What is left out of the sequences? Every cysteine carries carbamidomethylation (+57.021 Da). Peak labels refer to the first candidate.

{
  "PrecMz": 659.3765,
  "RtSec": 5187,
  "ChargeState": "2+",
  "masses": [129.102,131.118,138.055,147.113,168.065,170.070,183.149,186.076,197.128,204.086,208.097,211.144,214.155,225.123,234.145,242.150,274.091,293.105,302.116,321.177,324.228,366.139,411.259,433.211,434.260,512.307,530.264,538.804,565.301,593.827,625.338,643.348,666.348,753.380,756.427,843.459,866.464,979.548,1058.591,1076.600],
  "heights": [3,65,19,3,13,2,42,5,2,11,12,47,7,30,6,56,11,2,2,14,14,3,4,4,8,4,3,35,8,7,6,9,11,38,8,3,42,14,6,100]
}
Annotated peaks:
147.11  y1
234.15  y2
321.18  y3
434.26  y4
565.30  y5
666.35  y6
753.38  y7
866.46  y8
979.55  y9
1076.60  y10
538.80  y10²⁺
242.15  b2
129.10  y1-H2O
1058.59  y10-H2O
593.83  y11-H2O²⁺
225.12  b2-NH3
214.16  a2
183.15  internal PL-CO
211.14  internal PL
324.23  internal PLI
411.26  internal PLIS
433.21  internal ISTM
512.31  internal PLIST
643.35  internal PLISTM
Interpretation: LQPLISTMISSK (prob. 99%)
Modifications: none; Precursor error: +0.8 ppm; Intensity explained: 76%; Bonds covered: 10 of 11; Species: Equus caballus; Precursor neutral mass: 1316.738 Da; Stretches of unproven order: L1-Q2

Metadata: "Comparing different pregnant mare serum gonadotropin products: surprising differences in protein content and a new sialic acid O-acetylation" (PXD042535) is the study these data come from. The sample was sourced from Equus caballus. Cleavage enzyme: trypsin. Instrument used: Q Exactive.